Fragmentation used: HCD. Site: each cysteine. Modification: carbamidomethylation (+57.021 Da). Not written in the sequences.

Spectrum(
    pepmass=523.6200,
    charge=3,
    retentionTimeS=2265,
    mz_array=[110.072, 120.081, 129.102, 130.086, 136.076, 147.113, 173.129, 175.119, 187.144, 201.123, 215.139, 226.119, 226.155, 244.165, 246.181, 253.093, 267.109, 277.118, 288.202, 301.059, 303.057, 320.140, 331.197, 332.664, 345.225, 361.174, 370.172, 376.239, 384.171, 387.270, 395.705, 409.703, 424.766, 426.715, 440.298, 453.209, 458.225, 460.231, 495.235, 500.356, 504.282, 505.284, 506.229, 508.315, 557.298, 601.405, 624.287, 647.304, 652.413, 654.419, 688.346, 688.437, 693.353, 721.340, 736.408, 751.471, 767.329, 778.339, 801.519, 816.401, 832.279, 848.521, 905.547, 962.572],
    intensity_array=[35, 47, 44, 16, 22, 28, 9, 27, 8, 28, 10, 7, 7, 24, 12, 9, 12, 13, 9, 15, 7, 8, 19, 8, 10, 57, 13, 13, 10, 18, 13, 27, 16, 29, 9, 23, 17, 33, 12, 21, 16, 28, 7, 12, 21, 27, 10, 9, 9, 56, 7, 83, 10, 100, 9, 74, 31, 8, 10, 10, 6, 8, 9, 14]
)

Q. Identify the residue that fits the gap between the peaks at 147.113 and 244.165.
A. The match is proline (P): gap 97.052, residue mass 97.053.

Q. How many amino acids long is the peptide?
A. The peptide is 15 residues long.

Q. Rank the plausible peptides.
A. PPQHFGGPPPLISPK (fairly high, 90%)

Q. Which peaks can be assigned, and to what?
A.
110.072 → imm(H)
120.081 → imm(F)
129.102 → y1-H2O
130.086 → y1-NH3
147.113 → y1
173.129 → internal IS-CO
201.123 → internal IS
226.119 → internal PQ
226.155 → y2-H2O
244.165 → y2
331.197 → y3
332.664 → b6^2
361.174 → b7^2
376.239 → y7^2
409.703 → b8^2
424.766 → y8^2
458.225 → b9^2
460.231 → b4
508.315 → internal PPLIS
624.287 → internal PQHFGG
654.419 → y6
721.340 → b7
736.408 → y14^2
751.471 → y7
848.521 → y8
905.547 → y9
962.572 → y10

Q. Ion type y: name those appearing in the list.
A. y1, y2, y3, y6, y7, y8, y9, y10 and y14.

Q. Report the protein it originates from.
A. Genetic suppressor element 1 (GSE1, Q14687), residues 560 to 574.

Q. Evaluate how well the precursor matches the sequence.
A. We calculate m/z 523.6243, so the error is -8.2 ppm.